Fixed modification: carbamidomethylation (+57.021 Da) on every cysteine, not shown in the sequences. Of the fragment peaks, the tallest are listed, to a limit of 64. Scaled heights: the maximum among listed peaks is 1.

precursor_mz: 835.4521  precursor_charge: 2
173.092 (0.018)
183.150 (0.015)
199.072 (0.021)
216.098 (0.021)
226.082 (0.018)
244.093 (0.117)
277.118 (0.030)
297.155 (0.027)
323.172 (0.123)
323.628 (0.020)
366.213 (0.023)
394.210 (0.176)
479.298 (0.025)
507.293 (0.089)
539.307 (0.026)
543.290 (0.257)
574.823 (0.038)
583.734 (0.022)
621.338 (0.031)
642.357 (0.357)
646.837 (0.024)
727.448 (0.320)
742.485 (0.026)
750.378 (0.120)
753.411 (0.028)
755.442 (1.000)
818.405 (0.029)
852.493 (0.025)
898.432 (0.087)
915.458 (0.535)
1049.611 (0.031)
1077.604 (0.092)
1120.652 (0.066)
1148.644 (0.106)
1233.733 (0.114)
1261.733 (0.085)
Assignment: GRITDVIPPQAINEF
Probability correct: 99%
Chemical formula: C75H120N20O23
Precursor mass error: +3.7 ppm
Explained intensity: 92%
Protein: Antithrombin-III (SERPINC1, P41361)
Location: 229-243
Species: Bos taurus
Neutral mass: 1668.890 Da
Assigned peaks: b7 755.44 | y8 915.46 | b6 642.36 | a7 727.45 | b5 543.29 | int(PPQA) 394.21 | int(PPQ) 323.17 | int(NE) 244.09 | a12 1233.73 | b11 1148.64 | b10 1077.60 | int(PPQAI) 507.29 | y8-NH3 898.43 | b12 1261.73 | a11 1120.65 | b11^2 574.82 | a10 1049.61 | int(PPQAIN) 621.34 | y2-H2O 277.12 | y7 818.41 | int(PQA) 297.16 | b10^2 539.31 | b8 852.49 | int(NE-CO) 216.10 | int(NE-H2O) 226.08

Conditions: These are peptides measured without any protease digest. The instrument was Q Exactive.